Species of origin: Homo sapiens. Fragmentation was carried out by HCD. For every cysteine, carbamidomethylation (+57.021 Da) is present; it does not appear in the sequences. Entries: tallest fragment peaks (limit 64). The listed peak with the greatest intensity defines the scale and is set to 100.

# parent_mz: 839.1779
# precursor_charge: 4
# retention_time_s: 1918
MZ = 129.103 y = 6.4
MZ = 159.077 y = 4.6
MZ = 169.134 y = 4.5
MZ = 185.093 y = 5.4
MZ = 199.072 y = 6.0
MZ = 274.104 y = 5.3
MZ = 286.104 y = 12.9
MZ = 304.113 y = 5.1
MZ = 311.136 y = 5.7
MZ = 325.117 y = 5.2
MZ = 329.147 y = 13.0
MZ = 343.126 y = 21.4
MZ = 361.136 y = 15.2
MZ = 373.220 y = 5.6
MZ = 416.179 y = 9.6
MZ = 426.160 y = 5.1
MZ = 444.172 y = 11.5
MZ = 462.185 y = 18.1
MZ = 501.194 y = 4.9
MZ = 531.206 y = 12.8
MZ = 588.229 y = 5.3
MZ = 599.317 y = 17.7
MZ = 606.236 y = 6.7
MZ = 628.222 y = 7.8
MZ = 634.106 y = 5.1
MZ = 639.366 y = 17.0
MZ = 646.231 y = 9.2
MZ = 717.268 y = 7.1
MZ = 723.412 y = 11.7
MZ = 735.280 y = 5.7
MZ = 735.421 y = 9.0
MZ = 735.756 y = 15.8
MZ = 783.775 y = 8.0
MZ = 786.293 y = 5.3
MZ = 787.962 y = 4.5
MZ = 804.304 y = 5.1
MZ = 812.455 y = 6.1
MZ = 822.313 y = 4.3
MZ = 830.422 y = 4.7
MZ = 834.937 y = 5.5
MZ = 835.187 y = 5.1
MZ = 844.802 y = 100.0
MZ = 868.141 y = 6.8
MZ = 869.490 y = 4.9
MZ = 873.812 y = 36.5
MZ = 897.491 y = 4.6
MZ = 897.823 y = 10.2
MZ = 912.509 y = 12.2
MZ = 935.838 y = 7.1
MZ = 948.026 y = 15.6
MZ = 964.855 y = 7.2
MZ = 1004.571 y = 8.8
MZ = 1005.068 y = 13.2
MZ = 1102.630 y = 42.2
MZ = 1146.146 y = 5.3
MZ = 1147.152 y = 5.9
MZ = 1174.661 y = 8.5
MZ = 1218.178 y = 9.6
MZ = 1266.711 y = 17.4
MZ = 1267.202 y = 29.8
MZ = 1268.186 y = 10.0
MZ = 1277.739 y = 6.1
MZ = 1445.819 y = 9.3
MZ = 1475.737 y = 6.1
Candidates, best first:
1. (ac)-SSSGTSDASPSGSPVLASYKPAPPKDKLPETPR (confidence 99%)
Elemental formula: C145H233N39O52
Monoisotopic mass: 3352.6787 Da
Share of listed intensity explained: 80%
Backbone bonds with an ion: 18 of 32
Protein match: Coiled-coil domain-containing protein 92 (CCDC92, Q53HC0)
Species: Homo sapiens
Order not shown by the fragments: S1-S3, P14-V15, S18-K20, P21-A22, P23-L28, P29-E30, T31-R33
Peak assignments:
373.220 → y3+
599.317 → y5+
639.366 → y11++
1445.819 → y13+
723.412 → y13++
912.509 → y16++
948.026 → y17++
1004.571 → y18++
1102.630 → y20++
735.421 → y20+++
1146.146 → y21++
1174.661 → y22++
1218.178 → y23++
812.455 → y23+++
1266.711 → y24++
844.802 → y24+++
873.812 → y25+++
897.491 → y26+++
935.838 → y27+++
304.113 → b3+
361.136 → b4+
462.185 → b5+
735.280 → b8+
822.313 → b9+
199.072 → b2-H2O+
286.104 → b3-H2O+
343.126 → b4-H2O+
444.172 → b5-H2O+
531.206 → b6-H2O+
646.231 → b7-H2O+
717.268 → b8-H2O+
804.304 → b9-H2O+
159.077 → int GT
185.093 → int SP
274.104 → int SDA
329.147 → int SPSG
735.756 → y20+++ M+1
897.823 → y26+++ M+1
1005.068 → y18++ M+1
1267.202 → y24++ M+1